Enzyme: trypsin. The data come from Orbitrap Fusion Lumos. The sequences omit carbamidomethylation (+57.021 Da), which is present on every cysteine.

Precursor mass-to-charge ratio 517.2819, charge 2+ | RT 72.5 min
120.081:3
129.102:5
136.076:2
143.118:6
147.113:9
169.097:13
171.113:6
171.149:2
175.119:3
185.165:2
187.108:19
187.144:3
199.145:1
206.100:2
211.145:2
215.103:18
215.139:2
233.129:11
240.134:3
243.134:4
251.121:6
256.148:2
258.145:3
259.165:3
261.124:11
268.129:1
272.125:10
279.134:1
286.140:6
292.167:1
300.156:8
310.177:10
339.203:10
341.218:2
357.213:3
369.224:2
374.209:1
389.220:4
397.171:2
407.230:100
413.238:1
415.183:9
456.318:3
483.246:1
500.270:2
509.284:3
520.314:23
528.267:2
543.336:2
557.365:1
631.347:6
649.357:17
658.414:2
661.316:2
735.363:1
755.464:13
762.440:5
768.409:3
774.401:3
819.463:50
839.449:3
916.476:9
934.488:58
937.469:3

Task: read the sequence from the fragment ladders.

The neutral mass is 1032.549 Da for the 2+ precursor at m/z 517.2819.

y series, reading in from the C-terminus, initial value water plus a proton (19.018):
y1 147.113: +128.095 = K
y2 310.177: +163.064 = Y
y3 407.230: +97.053 = P
y4 520.314: +113.084 = L/I
y5 649.357: +129.043 = E
y6 762.440: +113.083 = L/I
y7 819.463: +57.023 = G
y8 934.488: +115.025 = D
Step from the final y ion to the whole peptide (MH+): 99.07 = V

Take a proton (1.007) as the start and read the b series from the N-terminus:
b2 215.103: +214.096 = a gap that could be D + V
b3 272.125: +57.022 = G

Assigned peptide VDGLELPYK, theoretical mass 1032.549 Da. Caveat: nothing in these steps tells L from I.

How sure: 0.99
Matched peaks:
147.113	y1+
310.177	y2+
407.230	y3+
520.314	y4+
649.357	y5+
762.440	y6+
819.463	y7+
934.488	y8+
215.103	b2+
272.125	b3+
129.102	y1-H2O+
292.167	y2-H2O+
389.220	y3-H2O+
631.347	y5-H2O+
916.476	y8-H2O+
187.108	a2+
143.118	GL-CO internal
171.113	GL internal
211.145	LP internal
215.139	LE-CO internal
233.129	PY-CO internal
243.134	LE internal
261.124	PY internal
286.140	DGL internal
300.156	GLE internal
374.209	LPY internal
413.238	GLEL internal
415.183	DGLE internal
136.076	immonium Y